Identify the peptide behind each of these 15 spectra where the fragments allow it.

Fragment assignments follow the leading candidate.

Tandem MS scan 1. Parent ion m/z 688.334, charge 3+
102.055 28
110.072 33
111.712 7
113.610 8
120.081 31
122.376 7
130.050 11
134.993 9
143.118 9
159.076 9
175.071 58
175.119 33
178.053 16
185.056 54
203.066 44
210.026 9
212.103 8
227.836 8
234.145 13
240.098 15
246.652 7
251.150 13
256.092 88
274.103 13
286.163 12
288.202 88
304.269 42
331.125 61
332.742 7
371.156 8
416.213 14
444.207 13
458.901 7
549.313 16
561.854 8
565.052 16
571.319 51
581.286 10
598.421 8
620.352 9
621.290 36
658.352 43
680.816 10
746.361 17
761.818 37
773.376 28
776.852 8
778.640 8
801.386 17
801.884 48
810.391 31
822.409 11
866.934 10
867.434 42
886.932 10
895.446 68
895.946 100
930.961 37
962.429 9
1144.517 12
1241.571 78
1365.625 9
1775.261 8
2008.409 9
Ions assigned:
* 175.119 = y1
* 288.202 = y2
* 571.319 = y5
* 286.163 = y5++
* 658.352 = y6
* 773.376 = y7
* 1144.517 = y11
* 1241.571 = y12
* 621.290 = y12++
* 746.361 = y14++
* 810.391 = y15++
* 866.934 = y16++
* 895.446 = y17++
* 930.961 = y18++
* 203.066 = b2
* 274.103 = b3
* 331.125 = b4
* 444.207 = b5
* 822.409 = b8
* 680.816 = y13-H2O++
* 801.386 = y15-H2O++
* 801.884 = y15-NH3++
* 886.932 = y17-NH3++
* 185.056 = b2-H2O
* 256.092 = b3-H2O
* 175.071 = a2
* 416.213 = a5
* 159.076 = SA internal
* 251.150 = LH internal
* 371.156 = ADSP internal
* 102.055 = imm. E
* 110.072 = imm. H
* 895.946 = y17++ isotope
Proposed sequence: DSAGIQLHPGENADSPADIR [confident]

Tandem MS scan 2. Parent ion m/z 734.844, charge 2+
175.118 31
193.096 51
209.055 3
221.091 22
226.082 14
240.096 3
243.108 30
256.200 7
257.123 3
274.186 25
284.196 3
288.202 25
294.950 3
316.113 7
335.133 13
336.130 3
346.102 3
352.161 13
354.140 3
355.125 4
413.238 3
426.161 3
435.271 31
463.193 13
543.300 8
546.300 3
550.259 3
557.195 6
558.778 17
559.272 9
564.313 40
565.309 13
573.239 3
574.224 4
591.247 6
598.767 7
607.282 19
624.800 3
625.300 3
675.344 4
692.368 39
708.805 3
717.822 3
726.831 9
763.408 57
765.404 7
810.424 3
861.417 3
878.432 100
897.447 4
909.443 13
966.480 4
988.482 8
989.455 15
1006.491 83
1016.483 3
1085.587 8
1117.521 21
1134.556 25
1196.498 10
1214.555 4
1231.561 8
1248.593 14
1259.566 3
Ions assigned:
* 175.118 = y1
* 288.202 = y2
* 435.271 = y3
* 564.313 = y4
* 692.368 = y5
* 763.408 = y6
* 878.432 = y7
* 1006.491 = y8
* 1134.556 = y9
* 1248.593 = y10
* 624.800 = y10++
* 221.091 = b2
* 335.133 = b3
* 463.193 = b4
* 591.247 = b5
* 546.300 = y4-H2O
* 675.344 = y5-NH3
* 988.482 = y8-H2O
* 1117.521 = y9-NH3
* 558.778 = y9-H2O++
* 1231.561 = y10-NH3
* 573.239 = b5-H2O
* 574.224 = b5-NH3
* 193.096 = a2
* 243.108 = NQ internal
* 257.123 = QQ internal
* 625.300 = y10++ isotope
Proposed sequence: GYNQQDAQEFLR [confident]

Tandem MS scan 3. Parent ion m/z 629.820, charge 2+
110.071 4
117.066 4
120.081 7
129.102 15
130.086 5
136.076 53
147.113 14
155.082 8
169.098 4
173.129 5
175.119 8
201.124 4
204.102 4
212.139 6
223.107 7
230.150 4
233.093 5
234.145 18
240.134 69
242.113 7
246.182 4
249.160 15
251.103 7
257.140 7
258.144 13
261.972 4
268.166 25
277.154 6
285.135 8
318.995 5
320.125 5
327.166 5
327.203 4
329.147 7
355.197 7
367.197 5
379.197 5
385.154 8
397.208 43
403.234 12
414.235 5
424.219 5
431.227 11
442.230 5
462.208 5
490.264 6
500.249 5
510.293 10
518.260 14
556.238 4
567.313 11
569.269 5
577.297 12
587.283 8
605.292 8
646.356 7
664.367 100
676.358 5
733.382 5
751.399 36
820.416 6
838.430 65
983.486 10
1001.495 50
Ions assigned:
* 147.113 = y1
* 234.145 = y2
* 397.208 = y3
* 510.293 = y4
* 567.313 = y5
* 664.367 = y6
* 751.399 = y7
* 838.430 = y8
* 1001.495 = y9
* 258.144 = b3
* 129.102 = y1-H2O
* 130.086 = y1-NH3
* 379.197 = y3-H2O
* 646.356 = y6-H2O
* 733.382 = y7-H2O
* 367.197 = y7-H2O++
* 820.416 = y8-H2O
* 983.486 = y9-H2O
* 240.134 = b3-H2O
* 117.066 = a2
* 230.150 = a3
* 155.082 = PG internal
* 173.129 = SI-CO internal
* 201.124 = SI internal
* 223.107 = YS-CO internal
* 233.093 = YS-H2O internal
* 242.113 = SPG internal
* 249.160 = IY-CO internal
* 251.103 = YS internal
* 268.166 = PGL internal
* 277.154 = IY internal
* 329.147 = SSPG internal
* 355.197 = SPGL internal
* 431.227 = PGLY internal
* 518.260 = PGLYS internal
* 136.076 = imm. Y
Proposed sequence: GSIYSSPGLYSK [confident]

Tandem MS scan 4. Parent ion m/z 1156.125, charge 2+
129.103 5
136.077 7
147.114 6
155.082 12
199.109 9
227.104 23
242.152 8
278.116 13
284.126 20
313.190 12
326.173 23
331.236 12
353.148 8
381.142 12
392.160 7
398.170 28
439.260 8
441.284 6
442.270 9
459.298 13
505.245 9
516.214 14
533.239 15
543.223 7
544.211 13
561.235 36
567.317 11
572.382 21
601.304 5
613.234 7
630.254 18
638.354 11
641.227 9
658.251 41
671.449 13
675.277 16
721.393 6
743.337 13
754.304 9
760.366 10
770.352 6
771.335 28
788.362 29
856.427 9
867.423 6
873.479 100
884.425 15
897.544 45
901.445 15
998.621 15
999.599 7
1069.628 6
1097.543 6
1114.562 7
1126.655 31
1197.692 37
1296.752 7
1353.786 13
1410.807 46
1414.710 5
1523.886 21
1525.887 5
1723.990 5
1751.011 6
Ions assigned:
* 147.114 = y1
* 331.236 = y3
* 459.298 = y4
* 572.382 = y5
* 671.449 = y6
* 897.544 = y8
* 1069.628 = y10
* 1126.655 = y11
* 1197.692 = y12
* 1296.752 = y13
* 1353.786 = y14
* 1410.807 = y15
* 1523.886 = y16
* 1751.011 = y18
* 155.082 = b2
* 284.126 = b3
* 398.170 = b4
* 561.235 = b5
* 675.277 = b6
* 788.362 = b7
* 901.445 = b8
* 1114.562 = b11
* 1414.710 = b15
* 129.103 = y1-H2O
* 441.284 = y4-H2O
* 442.270 = y4-NH3
* 381.142 = b4-NH3
* 543.223 = b5-H2O
* 544.211 = b5-NH3
* 658.251 = b6-NH3
* 770.352 = b7-H2O
* 771.335 = b7-NH3
* 884.425 = b8-NH3
* 1097.543 = b11-NH3
* 533.239 = a5
* 760.366 = a7
* 199.109 = TP internal
* 227.104 = PE internal
* 242.152 = LQ internal
* 278.116 = NY internal
* 313.190 = LQA internal
* 326.173 = PEV internal
* 392.160 = NYN internal
* 439.260 = PEVL internal
* 505.245 = NYNL internal
* 567.317 = PEVLQ internal
* 638.354 = PEVLQA internal
* 136.077 = imm. Y
Proposed sequence: PGENYNLLGGVAGATPEVLQALK [confident]

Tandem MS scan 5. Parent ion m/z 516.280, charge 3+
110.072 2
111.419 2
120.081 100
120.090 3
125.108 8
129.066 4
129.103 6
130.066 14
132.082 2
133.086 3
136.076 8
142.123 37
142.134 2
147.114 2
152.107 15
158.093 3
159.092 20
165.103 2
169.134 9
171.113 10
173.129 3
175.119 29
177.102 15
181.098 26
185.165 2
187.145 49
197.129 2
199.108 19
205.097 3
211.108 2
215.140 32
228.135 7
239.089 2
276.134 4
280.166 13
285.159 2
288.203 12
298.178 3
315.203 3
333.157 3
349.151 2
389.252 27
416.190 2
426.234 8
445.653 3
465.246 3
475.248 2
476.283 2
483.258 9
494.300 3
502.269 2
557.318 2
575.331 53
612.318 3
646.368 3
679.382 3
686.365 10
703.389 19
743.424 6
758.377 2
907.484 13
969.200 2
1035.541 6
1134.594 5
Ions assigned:
* 175.119 = y1
* 288.203 = y2
* 389.252 = y3
* 575.331 = y4
* 703.389 = y5
* 907.484 = y7
* 1035.541 = y8
* 215.140 = b2
* 158.093 = y1-NH3
* 557.318 = y4-H2O
* 686.365 = y5-NH3
* 197.129 = b2-H2O
* 494.300 = b5-H2O
* 679.382 = b7-H2O
* 187.145 = a2
* 171.113 = TP-CO internal
* 177.102 = GF-CO internal
* 181.098 = TP-H2O internal
* 199.108 = TP internal
* 205.097 = GF internal
* 228.135 = VQ internal
* 276.134 = FQ internal
* 280.166 = PTV-H2O internal
* 285.159 = VQG internal
* 298.178 = PTV internal
* 333.157 = QGF internal
* 426.234 = PTVQ internal
* 483.258 = PTVQG internal
* 120.081 = imm. F
* 159.092 = imm. W
Proposed sequence: LTPTVQGFQWTLR [probable]

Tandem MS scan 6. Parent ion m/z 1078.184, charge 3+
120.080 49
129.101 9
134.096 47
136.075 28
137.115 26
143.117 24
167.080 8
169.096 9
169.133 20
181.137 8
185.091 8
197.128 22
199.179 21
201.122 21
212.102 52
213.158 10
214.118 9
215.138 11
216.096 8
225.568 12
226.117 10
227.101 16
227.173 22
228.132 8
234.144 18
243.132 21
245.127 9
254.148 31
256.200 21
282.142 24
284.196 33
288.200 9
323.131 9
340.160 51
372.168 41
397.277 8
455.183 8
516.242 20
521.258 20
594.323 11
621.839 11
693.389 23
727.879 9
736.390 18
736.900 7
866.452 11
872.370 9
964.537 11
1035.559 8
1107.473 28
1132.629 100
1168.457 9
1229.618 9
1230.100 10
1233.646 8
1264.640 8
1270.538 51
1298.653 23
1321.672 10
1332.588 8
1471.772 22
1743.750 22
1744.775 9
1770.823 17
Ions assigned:
* 234.144 = y2
* 594.323 = y5
* 693.389 = y6
* 964.537 = y9
* 1132.629 = y11
* 1471.772 = y14
* 736.390 = y14++
* 1264.640 = y23++
* 1321.672 = y24++
* 1332.588 = b12
* 129.101 = y1-H2O
* 621.839 = y12-H2O++
* 727.879 = y14-NH3++
* 1168.457 = b11-NH3
* 1743.750 = b16-NH3
* 872.370 = b16-NH3++
* 245.127 = a3
* 284.196 = AIV internal
* 340.160 = PNQ internal
* 455.183 = DPNQ internal
* 120.080 = imm. F
Proposed sequence: QGSTTDNAC(+57.02)HLFAELDPNQPASAIVNFVSK with an M+1 precursor [likely]; or QGSTTDN(+0.98)AC(+57.02)HLFAELDPNQPASAIVNFVSK [unlikely]; or Q(+0.98)GSTTDNAC(+57.02)HLFAELDPNQPASAIVNFVSK [unlikely]

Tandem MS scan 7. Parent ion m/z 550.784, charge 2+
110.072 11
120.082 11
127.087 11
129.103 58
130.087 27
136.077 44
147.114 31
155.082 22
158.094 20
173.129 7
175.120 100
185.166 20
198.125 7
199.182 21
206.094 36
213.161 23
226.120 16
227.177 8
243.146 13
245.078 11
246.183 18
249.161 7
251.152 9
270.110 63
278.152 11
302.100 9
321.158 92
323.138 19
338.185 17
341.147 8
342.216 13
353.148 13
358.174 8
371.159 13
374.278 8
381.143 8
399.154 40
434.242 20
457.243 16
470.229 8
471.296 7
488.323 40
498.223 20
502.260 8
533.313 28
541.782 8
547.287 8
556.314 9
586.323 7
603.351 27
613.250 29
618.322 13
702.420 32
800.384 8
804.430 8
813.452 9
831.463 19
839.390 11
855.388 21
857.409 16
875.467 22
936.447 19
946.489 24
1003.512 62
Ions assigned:
* 147.114 = y1
* 246.183 = y2
* 374.278 = y3
* 488.323 = y4
* 603.351 = y5
* 702.420 = y6
* 831.463 = y7
* 946.489 = y8
* 1003.512 = y9
* 502.260 = y9++
* 155.082 = b2
* 270.110 = b3
* 399.154 = b4
* 498.223 = b5
* 613.250 = b6
* 855.388 = b8
* 129.103 = y1-H2O
* 130.087 = y1-NH3
* 471.296 = y4-NH3
* 586.323 = y5-NH3
* 813.452 = y7-H2O
* 381.143 = b4-H2O
* 936.447 = b9-H2O
* 127.087 = a2
* 371.159 = a4
* 470.229 = a5
* 541.782 = prec-H2O++
* 243.146 = NK internal
* 245.078 = DE internal
* 302.100 = GDE internal
* 342.216 = NKV internal
* 358.174 = DNK internal
* 457.243 = VDNK internal
Proposed sequence: PGDEVDNKVK [confident]

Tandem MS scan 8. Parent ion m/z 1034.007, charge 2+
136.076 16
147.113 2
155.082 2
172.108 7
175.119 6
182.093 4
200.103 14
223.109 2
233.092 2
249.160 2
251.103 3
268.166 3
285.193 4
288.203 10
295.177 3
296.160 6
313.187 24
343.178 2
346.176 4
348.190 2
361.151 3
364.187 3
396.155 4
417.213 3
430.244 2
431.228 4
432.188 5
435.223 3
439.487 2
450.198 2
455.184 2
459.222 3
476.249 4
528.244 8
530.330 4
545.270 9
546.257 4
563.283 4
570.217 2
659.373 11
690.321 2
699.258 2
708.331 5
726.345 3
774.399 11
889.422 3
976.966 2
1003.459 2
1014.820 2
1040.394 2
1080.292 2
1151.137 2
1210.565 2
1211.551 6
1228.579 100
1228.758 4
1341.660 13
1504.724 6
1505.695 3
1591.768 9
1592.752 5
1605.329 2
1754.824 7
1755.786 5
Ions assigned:
* 175.119 = y1
* 288.203 = y2
* 530.330 = y4
* 659.373 = y5
* 774.399 = y6
* 889.422 = y7
* 1003.459 = y8
* 1228.579 = y10
* 1341.660 = y11
* 1504.724 = y12
* 1591.768 = y13
* 1754.824 = y14
* 200.103 = b2
* 313.187 = b3
* 476.249 = b4
* 563.283 = b5
* 726.345 = b6
* 1210.565 = y10-H2O
* 1211.551 = y10-NH3
* 182.093 = b2-H2O
* 295.177 = b3-H2O
* 296.160 = b3-NH3
* 459.222 = b4-NH3
* 545.270 = b5-H2O
* 546.257 = b5-NH3
* 708.331 = b6-H2O
* 172.108 = a2
* 285.193 = a3
* 223.109 = YS-CO internal
* 233.092 = YS-H2O internal
* 251.103 = YS internal
* 346.176 = LYS-H2O internal
* 348.190 = ALY internal
* 364.187 = LYS internal
* 435.223 = ALYS internal
* 570.217 = PQNDD internal
* 699.258 = PQNDDE internal
* 136.076 = imm. Y
Proposed sequence: QALYSYIPQNDDELELR [confident]

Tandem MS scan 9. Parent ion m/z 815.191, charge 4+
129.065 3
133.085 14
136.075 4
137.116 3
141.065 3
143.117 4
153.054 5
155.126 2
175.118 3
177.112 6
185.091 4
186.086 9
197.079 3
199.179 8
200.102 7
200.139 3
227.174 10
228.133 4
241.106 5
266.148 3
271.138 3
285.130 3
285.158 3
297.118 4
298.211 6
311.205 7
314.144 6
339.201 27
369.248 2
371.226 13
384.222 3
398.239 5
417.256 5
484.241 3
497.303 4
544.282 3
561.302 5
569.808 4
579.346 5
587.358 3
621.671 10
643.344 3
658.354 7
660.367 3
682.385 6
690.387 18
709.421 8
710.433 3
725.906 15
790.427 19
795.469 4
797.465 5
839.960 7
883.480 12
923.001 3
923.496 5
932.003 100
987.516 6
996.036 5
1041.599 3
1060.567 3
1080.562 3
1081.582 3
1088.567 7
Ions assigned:
* 175.118 = y1
* 690.387 = y13++
* 725.906 = y14++
* 839.960 = y16++
* 883.480 = y17++
* 932.003 = y18++
* 621.671 = y18+++
* 996.036 = y19++
* 1088.567 = y22++
* 227.174 = b2
* 298.211 = b3
* 369.248 = b4
* 497.303 = b5
* 682.385 = b7
* 795.469 = b8
* 923.001 = y18-H2O++
* 923.496 = y18-NH3++
* 987.516 = y19-NH3++
* 199.179 = a2
* 129.065 = GA internal
* 185.091 = PS internal
* 186.086 = QG internal
* 200.102 = AQ internal
* 271.138 = AAQ internal
* 314.144 = QGQ internal
* 384.222 = LAAQ internal
* 484.241 = PSVEA internal
Proposed sequence: ILAAQGQLSAQGGAQPSVEAPAAPRPTATQLTR with an M+1 precursor [probable]

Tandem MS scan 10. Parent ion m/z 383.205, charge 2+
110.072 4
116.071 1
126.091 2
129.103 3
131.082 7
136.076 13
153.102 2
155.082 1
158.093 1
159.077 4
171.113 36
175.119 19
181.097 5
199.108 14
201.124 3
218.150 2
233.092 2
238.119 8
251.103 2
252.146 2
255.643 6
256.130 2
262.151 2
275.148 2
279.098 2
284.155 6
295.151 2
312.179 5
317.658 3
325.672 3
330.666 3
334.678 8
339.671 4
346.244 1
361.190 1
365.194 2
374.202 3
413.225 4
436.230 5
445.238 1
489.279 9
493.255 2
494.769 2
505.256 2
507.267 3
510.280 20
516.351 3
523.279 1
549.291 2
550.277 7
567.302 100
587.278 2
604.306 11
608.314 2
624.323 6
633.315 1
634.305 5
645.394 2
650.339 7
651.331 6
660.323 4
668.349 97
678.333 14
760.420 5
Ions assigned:
* 175.119 = y1
* 312.179 = y2
* 413.225 = y3
* 510.280 = y4
* 255.643 = y4++
* 567.302 = y5
* 284.155 = y5++
* 668.349 = y6
* 334.678 = y6++
* 199.108 = b2
* 256.130 = b3
* 158.093 = y1-NH3
* 295.151 = y2-NH3
* 493.255 = y4-NH3
* 549.291 = y5-H2O
* 550.277 = y5-NH3
* 275.148 = y5-H2O++
* 650.339 = y6-H2O
* 325.672 = y6-H2O++
* 181.097 = b2-H2O
* 238.119 = b3-H2O
* 171.113 = a2
* 374.202 = prec-H2O++
* 131.082 = TG-CO internal
* 155.082 = GP internal
* 159.077 = TG internal
* 110.072 = imm. H
Proposed sequence: PTGPTHR [confident]

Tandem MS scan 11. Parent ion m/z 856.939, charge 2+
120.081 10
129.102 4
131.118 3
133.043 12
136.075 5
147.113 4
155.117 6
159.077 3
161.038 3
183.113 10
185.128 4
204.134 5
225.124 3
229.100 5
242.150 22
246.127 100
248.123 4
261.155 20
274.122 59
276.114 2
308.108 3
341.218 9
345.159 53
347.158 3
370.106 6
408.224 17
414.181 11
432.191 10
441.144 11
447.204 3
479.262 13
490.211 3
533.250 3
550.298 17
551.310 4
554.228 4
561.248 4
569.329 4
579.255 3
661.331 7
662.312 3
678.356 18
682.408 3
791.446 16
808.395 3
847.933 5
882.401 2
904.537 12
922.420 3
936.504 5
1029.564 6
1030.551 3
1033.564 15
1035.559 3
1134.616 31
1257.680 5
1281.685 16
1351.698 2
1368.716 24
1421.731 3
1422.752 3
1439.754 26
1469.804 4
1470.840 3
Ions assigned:
* 147.113 = y1
* 204.134 = y2
* 261.155 = y3
* 408.224 = y4
* 479.262 = y5
* 550.298 = y6
* 678.356 = y7
* 791.446 = y8
* 1033.564 = y10
* 1134.616 = y11
* 1281.685 = y12
* 1368.716 = y13
* 1439.754 = y14
* 274.122 = b2
* 345.159 = b3
* 432.191 = b4
* 579.255 = b5
* 129.102 = y1-H2O
* 661.331 = y7-NH3
* 1351.698 = y13-NH3
* 1421.731 = y14-H2O
* 414.181 = b4-H2O
* 561.248 = b5-H2O
* 133.043 = a1
* 246.127 = a2
* 847.933 = prec-H2O++
* 159.077 = AS internal
* 185.128 = LA internal
* 242.150 = LQ internal
* 120.081 = imm. F
Proposed sequence: C(+57.02)LASFTELLQAAFGGK [confident]

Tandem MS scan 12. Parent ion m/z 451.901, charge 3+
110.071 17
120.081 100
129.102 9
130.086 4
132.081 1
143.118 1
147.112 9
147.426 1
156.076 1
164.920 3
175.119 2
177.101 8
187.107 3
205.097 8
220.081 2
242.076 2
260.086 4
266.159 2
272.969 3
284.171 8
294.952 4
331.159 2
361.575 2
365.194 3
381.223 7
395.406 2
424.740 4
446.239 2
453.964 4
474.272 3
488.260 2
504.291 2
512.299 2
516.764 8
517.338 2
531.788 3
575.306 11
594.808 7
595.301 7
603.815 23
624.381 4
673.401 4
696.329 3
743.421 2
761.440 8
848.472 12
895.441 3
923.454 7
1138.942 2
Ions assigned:
* 147.112 = y1
* 284.171 = y2
* 624.381 = y5
* 761.440 = y6
* 381.223 = y6++
* 848.472 = y7
* 424.740 = y7++
* 474.272 = y8++
* 531.788 = y9++
* 575.306 = y10++
* 603.815 = y11++
* 205.097 = b2
* 129.102 = y1-H2O
* 130.086 = y1-NH3
* 266.159 = y2-H2O
* 594.808 = y11-H2O++
* 177.101 = a2
* 187.107 = VS internal
* 242.076 = GSD-H2O internal
* 260.086 = GSD internal
* 365.194 = HLN internal
* 110.071 = imm. H
* 120.081 = imm. F
Proposed sequence: FGSDVSHLNLHK [confident]

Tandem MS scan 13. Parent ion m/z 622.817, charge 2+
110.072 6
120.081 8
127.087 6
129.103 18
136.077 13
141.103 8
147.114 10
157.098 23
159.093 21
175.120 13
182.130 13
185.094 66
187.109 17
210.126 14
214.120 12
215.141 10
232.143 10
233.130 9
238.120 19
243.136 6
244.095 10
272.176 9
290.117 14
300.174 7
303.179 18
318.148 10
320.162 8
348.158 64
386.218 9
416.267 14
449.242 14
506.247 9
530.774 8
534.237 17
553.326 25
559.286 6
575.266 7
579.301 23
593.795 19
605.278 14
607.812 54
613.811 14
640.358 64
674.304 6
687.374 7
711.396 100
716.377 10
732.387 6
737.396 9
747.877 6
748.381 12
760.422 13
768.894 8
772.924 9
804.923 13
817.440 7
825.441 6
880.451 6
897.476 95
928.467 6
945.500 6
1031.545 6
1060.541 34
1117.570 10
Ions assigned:
* 175.120 = y1
* 232.143 = y2
* 613.811 = prec-H2O++
* 110.072 = imm. H
* 136.077 = imm. Y
* 159.093 = imm. W
Proposed sequence: LAYWADRHGR [possible]

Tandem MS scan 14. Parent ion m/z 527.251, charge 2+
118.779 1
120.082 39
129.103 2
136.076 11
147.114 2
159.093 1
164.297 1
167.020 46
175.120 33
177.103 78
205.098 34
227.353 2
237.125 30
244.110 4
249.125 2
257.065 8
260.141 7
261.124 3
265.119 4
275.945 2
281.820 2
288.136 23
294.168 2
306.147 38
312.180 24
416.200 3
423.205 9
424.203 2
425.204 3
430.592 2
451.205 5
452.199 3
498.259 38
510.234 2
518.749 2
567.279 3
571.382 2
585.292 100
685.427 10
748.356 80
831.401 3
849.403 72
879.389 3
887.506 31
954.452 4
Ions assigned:
* 175.120 = y1
* 312.180 = y2
* 498.259 = y3
* 585.292 = y4
* 748.356 = y5
* 849.403 = y6
* 425.204 = y6++
* 205.098 = b2
* 306.147 = b3
* 879.389 = b7
* 294.168 = y2-H2O
* 567.279 = y4-H2O
* 831.401 = y6-H2O
* 416.200 = y6-H2O++
* 288.136 = b3-H2O
* 451.205 = b4-H2O
* 177.103 = a2
* 237.125 = TY-CO internal
* 249.125 = FT internal
* 265.119 = TY internal
* 120.082 = imm. F
* 136.076 = imm. Y
* 159.093 = imm. W
Proposed sequence: GFTYSWHR [confident]

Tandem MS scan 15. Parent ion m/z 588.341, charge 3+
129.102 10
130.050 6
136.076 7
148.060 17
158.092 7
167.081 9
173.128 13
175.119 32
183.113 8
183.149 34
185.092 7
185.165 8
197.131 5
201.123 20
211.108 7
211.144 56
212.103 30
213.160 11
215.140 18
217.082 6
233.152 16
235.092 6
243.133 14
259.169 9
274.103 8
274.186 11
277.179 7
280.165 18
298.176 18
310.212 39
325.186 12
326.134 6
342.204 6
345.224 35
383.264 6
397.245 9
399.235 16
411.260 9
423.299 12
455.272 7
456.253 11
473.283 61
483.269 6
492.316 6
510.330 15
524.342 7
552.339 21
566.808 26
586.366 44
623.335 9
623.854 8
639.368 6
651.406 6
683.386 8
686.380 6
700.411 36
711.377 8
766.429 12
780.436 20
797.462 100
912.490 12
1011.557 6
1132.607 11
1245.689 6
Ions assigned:
* 175.119 = y1
* 274.186 = y2
* 345.224 = y3
* 473.283 = y4
* 586.366 = y5
* 700.411 = y6
* 797.462 = y7
* 399.235 = y7++
* 912.490 = y8
* 1011.557 = y9
* 201.123 = b2
* 298.176 = b3
* 411.260 = b4
* 510.330 = b5
* 158.092 = y1-NH3
* 455.272 = y4-H2O
* 456.253 = y4-NH3
* 683.386 = y6-NH3
* 780.436 = y7-NH3
* 183.113 = b2-H2O
* 280.165 = b3-H2O
* 492.316 = b5-H2O
* 173.128 = a2
* 383.264 = a4
* 167.081 = SP-H2O internal
* 183.149 = PL-CO internal
* 185.092 = SP internal
* 185.165 = LV-CO internal
* 211.144 = PL internal
* 212.103 = PN internal
* 213.160 = LV internal
* 215.140 = LE-CO internal
* 243.133 = LE internal
* 310.212 = PLV internal
* 325.186 = PNI internal
* 342.204 = VLE internal
* 397.245 = SPLV internal
* 423.299 = PLVL internal
* 552.339 = PLVLE internal
* 651.406 = PLVLEV internal
Proposed sequence: LSPLVLEVDPNIQAVR [confident]

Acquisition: The sample analysed here came from Homo sapiens. The data were collected using HCD fragmentation.